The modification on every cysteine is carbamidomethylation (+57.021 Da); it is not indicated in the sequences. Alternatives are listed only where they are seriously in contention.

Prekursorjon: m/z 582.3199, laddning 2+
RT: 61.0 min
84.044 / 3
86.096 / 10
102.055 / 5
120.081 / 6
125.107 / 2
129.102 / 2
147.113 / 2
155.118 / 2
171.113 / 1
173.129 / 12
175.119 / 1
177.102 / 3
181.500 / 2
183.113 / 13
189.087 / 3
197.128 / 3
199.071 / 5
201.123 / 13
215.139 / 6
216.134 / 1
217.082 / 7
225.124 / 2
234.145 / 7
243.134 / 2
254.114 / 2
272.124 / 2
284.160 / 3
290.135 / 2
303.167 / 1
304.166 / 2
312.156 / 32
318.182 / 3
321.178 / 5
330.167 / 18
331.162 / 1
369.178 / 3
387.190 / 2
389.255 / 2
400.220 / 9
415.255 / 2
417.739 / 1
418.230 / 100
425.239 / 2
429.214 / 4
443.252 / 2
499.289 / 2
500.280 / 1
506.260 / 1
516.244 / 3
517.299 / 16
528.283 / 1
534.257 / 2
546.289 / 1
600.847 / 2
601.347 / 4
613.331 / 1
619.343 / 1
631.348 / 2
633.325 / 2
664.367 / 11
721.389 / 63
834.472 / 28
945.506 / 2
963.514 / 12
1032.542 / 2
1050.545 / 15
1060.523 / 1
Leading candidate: LSELGFVPSSK
How sure: 99%
Alternative assignments: none found
PTMs: none; Formula: C53H86N12O17; Intensity explained: 91%; Cleavages seen: 10 of 10; Protein: L-ascorbate peroxidase (KIW84_073920, A0A9D4ZZP7); Order not fixed by the main ion series: none
Peak identities:
y1	147.11
y2	234.15
y3	321.18
y4	418.23
y5	517.30
y6	664.37
y7	721.39
y8	834.47
y8++	417.74
y9	963.51
y10	1050.55
b2	201.12
b3	330.17
b4	443.25
y1-H2O	129.10
y2-H2O	216.13
y3-H2O	303.17
y4-H2O	400.22
y5-H2O	499.29
y9-H2O	945.51
y10-H2O	1032.54
b2-H2O	183.11
b3-H2O	312.16
b4-H2O	425.24
a2	173.13
a4	415.26
int LG	171.11
int SE-CO	189.09
int VP	197.13
int SE-H2O	199.07
int EL-CO	215.14
int SE	217.08
int EL-H2O	225.12
int EL	243.13
int PSS-H2O	254.11
int PSS	272.12
int VPS	284.16
int GFV	304.17
int LGF	318.18
int SELG	387.19
immonium E-H2O	84.04
immonium L/I	86.10
immonium E	102.06
immonium F	120.08

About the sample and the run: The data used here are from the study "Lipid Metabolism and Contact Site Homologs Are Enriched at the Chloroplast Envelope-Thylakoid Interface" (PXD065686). The origin of the sample is Lathyrus oleraceus. The sample: material: chloroplast membrane fraction; extract: sucrose gradient membrane fraction, in-gel tryptic digest. The peptides result from digestion with trypsin. The instrument used was Orbitrap Eclipse.